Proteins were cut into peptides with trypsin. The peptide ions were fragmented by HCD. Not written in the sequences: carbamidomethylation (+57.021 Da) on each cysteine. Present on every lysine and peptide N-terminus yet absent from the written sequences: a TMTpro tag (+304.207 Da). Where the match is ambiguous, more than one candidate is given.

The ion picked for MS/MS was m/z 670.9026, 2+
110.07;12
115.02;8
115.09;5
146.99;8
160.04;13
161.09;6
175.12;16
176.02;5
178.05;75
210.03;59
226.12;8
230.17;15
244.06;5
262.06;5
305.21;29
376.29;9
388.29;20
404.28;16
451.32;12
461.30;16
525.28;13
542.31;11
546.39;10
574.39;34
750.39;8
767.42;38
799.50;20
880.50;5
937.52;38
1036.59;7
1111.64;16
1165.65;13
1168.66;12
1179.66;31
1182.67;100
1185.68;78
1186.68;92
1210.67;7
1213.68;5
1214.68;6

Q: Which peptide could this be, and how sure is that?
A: VGLPQPAAQR
Match confidence: very high, 99%

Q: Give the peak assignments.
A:
175.12: y1
542.31: y5
767.42: y7
880.50: y8
937.52: y9
404.28: b1
461.30: b2
574.39: b3
799.50: b5
525.28: y5-NH3
750.39: y7-NH3
376.29: a1
546.39: a3
305.21: cleaved tag